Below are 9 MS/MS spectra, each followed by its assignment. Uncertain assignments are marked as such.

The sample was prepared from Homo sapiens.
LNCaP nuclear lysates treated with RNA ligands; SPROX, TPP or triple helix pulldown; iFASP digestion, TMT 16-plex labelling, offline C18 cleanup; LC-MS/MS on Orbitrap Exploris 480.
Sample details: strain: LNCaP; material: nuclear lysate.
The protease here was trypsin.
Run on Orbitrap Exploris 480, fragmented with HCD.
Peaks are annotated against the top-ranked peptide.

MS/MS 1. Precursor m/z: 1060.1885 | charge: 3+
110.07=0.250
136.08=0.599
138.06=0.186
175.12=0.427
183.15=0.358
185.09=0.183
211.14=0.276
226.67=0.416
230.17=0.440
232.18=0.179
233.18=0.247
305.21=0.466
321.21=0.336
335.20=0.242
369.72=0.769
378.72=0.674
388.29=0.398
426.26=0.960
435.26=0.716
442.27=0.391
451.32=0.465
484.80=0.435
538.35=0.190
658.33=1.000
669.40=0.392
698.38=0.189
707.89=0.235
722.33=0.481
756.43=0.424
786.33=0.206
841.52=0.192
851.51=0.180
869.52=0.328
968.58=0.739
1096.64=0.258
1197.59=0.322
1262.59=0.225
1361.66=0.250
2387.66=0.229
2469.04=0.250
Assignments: 426.26 is b6-H2O²⁺ | 369.72 is b5-H2O²⁺ | 968.58 is b7 | 435.26 is b6²⁺ | 378.72 is b5²⁺ | 136.08 is imm. Y | 305.21 is cleaved tag | 484.80 is b7²⁺ | 175.12 is y1 | 756.43 is b5 | 669.40 is b4 | 442.27 is b1 | 183.15 is internal PL-CO | 869.52 is b6 | 211.14 is internal PL | 1096.64 is b8 | 110.07 is imm. H | 335.20 is b4²⁺ | 841.52 is a6 | 698.38 is b11-H2O²⁺ | 851.51 is b6-H2O
Ranking:
1. (+304.21)-HGGLSLVQTTDFFYPLVEDPYMMGR via the M+1 peak (0.80)
2. (+304.21)-HGGLSLVQ(+0.98)TTDFFYPLVEDPYMMGR (0.05)
The 1 Da shift has two readings: isotope or deamidation.

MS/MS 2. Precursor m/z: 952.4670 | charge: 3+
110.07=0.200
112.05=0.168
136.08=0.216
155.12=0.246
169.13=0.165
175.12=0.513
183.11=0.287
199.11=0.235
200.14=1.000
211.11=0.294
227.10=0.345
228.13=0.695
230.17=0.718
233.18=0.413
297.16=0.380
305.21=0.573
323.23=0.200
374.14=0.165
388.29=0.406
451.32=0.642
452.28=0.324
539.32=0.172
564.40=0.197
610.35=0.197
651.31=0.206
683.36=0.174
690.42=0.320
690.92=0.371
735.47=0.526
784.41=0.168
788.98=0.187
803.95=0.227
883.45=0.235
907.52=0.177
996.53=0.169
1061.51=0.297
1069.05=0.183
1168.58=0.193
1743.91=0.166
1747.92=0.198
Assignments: 200.14 is a2 | 228.13 is b2 | 305.21 is cleaved tag | 175.12 is y1 | 297.16 is b3-H2O | 1061.51 is y8 | 211.11 is b2-NH3 | 803.95 is y10²⁺ | 136.08 is imm. Y | 683.36 is y5 | 784.41 is y6 | 374.14 is internal PEM(+15.99)
Ranking:
1. NLSNPEM(+15.99)TSGSDK(+304.21)INYTYMLTR (0.90)

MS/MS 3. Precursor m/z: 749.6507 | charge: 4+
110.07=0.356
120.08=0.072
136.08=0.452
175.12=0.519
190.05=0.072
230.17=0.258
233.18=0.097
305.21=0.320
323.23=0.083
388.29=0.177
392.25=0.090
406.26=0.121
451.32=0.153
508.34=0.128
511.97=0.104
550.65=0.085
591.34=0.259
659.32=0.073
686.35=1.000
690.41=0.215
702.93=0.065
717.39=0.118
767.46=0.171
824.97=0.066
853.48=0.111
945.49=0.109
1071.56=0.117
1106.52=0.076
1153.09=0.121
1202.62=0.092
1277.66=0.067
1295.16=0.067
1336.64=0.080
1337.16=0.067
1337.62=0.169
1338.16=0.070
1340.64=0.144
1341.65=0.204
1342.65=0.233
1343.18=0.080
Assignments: 175.12 is y1 | 136.08 is imm. Y | 305.21 is cleaved tag | 591.34 is b3 | 690.41 is b4 | 767.46 is y11²⁺ | 406.26 is b1 | 1153.09 is y17²⁺ | 1071.56 is y16²⁺ | 853.48 is b5 | 511.97 is y11³⁺ | 1202.62 is y18²⁺ | 1295.16 is y20²⁺ | 824.97 is y12²⁺ | 702.93 is y10²⁺
Ranking:
1. (+304.21)-TGQVYYNTDDEREGGSVLVK(+304.21)R via the M+1 peak (0.90)

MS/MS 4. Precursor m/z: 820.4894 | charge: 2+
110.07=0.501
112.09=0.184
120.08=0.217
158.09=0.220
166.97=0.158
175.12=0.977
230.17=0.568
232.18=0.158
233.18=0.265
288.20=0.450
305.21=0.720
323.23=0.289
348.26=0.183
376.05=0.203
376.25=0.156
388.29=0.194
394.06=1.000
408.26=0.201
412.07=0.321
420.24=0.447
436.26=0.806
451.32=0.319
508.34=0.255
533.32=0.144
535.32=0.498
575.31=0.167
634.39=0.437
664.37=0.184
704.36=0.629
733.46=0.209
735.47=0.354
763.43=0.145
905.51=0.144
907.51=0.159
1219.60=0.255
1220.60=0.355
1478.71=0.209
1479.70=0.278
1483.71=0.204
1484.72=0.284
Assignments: 436.26 is b1 | 305.21 is cleaved tag | 535.32 is b2 | 634.39 is b3 | 735.47 is y5 | 451.32 is y1 | 508.34 is y2 | 733.46 is b4 | 408.26 is a1 | 907.51 is y7 | 905.51 is b6
Ranking:
1. (+304.21)-MVVVGN(+0.98)GAVGK(+304.21) (0.98)

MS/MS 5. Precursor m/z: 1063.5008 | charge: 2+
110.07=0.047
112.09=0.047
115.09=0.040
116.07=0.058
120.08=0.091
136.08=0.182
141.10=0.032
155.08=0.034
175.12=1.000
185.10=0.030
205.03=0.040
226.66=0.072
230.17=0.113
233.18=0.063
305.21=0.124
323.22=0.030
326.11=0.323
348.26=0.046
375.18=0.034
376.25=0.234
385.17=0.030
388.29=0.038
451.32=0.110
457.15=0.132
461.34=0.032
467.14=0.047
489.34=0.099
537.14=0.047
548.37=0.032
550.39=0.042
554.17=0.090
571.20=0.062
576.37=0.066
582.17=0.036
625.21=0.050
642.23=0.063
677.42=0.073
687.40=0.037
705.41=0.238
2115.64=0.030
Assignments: 175.12 is y1 | 326.11 is y2 | 376.25 is b1 | 136.08 is imm. Y | 457.15 is y3 | 305.21 is cleaved tag | 489.34 is b2 | 120.08 is imm. F | 554.17 is y4-NH3 | 576.37 is a3 | 642.23 is y5 | 571.20 is y4 | 625.21 is y5-NH3 | 112.09 is imm. R-NH3 | 348.26 is a1 | 461.34 is a2
Ranking:
1. (+304.21)-AIDEPSFSVAYANMC(+47.98)R (0.40)

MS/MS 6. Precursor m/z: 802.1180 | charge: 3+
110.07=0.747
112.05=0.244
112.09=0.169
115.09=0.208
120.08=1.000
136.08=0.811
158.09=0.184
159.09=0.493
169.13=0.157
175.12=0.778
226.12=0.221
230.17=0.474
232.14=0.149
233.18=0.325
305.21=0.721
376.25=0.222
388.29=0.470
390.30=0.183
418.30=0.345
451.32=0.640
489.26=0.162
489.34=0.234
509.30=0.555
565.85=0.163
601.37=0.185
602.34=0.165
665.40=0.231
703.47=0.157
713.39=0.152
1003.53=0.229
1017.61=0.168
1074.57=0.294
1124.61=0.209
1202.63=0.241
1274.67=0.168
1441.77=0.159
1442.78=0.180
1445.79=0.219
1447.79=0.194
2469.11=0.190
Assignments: 175.12 is y1 | 305.21 is cleaved tag | 509.30 is b7²⁺ | 159.09 is imm. W | 1074.57 is y10 | 1202.63 is y11 | 665.40 is b10²⁺ | 1003.53 is y9 | 601.37 is b9²⁺ | 158.09 is y1-NH3 | 112.09 is imm. R-NH3 | 1017.61 is b7 | 602.34 is y5 | 565.85 is b8²⁺ | 489.26 is y4 | 232.14 is y2
Ranking:
1. (+304.21)-GRVSIAELAQASNSLIAWGR via the M+1 peak (0.90)

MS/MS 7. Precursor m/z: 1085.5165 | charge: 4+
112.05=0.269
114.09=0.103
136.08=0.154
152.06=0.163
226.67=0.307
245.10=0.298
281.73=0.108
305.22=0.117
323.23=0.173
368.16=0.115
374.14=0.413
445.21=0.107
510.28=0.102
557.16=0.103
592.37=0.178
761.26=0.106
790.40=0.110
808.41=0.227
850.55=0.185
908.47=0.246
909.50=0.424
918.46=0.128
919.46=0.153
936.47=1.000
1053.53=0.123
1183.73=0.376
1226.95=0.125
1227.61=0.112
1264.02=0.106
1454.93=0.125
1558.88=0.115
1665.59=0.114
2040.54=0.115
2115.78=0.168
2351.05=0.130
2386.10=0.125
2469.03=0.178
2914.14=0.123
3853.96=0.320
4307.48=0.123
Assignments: 936.47 is b7 | 909.50 is y14²⁺ | 374.14 is internal PM(+15.99)E | 1183.73 is y8 | 908.47 is a7 | 808.41 is b6 | 850.55 is y5 | 592.37 is y8²⁺ | 136.08 is imm. Y | 918.46 is b7-H2O | 305.22 is cleaved tag | 368.16 is internal YGF | 790.40 is b6-H2O
Ranking:
1. (+304.21)-QGSGSSQPM(+15.99)EVQEGYGFGSGDDPYSSAEPHVSGVK(+304.21)R via the M+1 peak (0.55)

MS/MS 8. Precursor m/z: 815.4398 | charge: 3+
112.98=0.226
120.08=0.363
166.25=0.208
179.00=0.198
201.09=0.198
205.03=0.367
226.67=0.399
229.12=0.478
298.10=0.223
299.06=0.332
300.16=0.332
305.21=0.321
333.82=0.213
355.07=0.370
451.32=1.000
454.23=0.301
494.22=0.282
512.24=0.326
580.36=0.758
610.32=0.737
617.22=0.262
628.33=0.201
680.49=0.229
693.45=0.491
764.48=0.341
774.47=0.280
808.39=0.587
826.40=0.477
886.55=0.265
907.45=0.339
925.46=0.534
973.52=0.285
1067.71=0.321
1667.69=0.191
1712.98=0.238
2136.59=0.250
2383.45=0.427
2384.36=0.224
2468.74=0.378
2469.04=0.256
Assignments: 451.32 is y1 | 580.36 is y2 | 610.32 is b3 | 808.39 is b5-H2O | 925.46 is b6 | 693.45 is y3 | 826.40 is b5 | 764.48 is y4 | 907.45 is b6-H2O | 300.16 is internal VEA | 305.21 is cleaved tag
Ranking:
1. (+304.21)-GLC(+31.99)ESVVEADLVEALEK(+304.21) (0.40)

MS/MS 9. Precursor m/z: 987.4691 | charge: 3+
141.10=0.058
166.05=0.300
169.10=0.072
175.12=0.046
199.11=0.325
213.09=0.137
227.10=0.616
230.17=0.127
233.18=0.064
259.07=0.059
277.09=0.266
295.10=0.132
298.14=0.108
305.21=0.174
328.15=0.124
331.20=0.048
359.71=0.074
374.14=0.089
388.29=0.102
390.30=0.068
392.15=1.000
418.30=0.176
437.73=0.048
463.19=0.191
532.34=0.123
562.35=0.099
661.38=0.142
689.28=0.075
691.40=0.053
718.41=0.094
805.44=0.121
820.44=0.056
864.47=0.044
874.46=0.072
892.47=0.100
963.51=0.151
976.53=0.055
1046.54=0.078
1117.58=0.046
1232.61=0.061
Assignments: 418.30 is b1 | 305.21 is cleaved tag | 963.51 is b7 | 661.38 is b3 | 532.34 is b2 | 805.44 is b5 | 892.47 is b6 | 718.41 is b4 | 874.46 is b6-H2O | 390.30 is a1 | 864.47 is a6
Ranking:
1. (+304.21)-LNEGSSAMANGMEEK(+304.21)EPEAPEM via the M+1 peak (0.55)
2. (+304.21)-LNEGSSAMAN(+0.98)GMEEK(+304.21)EPEAPEM (0.35)
The 1 Da shift has two readings: isotope or deamidation.